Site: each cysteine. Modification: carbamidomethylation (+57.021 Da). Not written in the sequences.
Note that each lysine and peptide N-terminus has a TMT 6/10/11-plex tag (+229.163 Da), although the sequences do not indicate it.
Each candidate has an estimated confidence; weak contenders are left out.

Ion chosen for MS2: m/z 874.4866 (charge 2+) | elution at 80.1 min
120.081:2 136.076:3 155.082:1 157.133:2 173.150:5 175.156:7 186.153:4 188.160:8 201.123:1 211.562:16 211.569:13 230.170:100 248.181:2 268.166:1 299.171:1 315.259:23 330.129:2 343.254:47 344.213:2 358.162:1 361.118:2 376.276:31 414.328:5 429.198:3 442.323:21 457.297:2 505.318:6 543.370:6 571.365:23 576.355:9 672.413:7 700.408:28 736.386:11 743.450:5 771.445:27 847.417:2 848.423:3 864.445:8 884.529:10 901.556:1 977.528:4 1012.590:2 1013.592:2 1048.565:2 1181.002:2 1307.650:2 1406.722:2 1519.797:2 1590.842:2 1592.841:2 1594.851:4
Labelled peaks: 230.170 [cleaved tag], 315.259 [a1], 330.129 [internal EEA], 343.254 [b1], 358.162 [internal VEE], 361.118 [internal CAE], 376.276 [y1], 414.328 [a2], 429.198 [internal VEEA], 442.323 [b2], 505.318 [y2], 543.370 [a3], 571.365 [b3], 576.355 [y3], 672.413 [a4], 700.408 [b4], 736.386 [y4], 743.450 [a5], 771.445 [b5], 847.417 [y5-NH3], 864.445 [y5], 884.529 [b6], 977.528 [y6], 1012.590 [b7], 1013.592 [b7 iso1], 1048.565 [y7]
Interpretation: LVEEAIQCAEK
Conf.: 99%
Formula: C70[13C]8H132N16[15N]2O24S
Precursor error: -0.3 ppm
Matched intensity: 81%
Bond coverage: 10 of 10
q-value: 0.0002
Protein's organism: Mus musculus
Order not shown by the fragments: none

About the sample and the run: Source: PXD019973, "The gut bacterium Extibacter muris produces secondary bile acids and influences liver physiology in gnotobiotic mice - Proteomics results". Sample species: Mus musculus. Sample details: material: liver. Digest: trypsin. Measured on Q Exactive HF.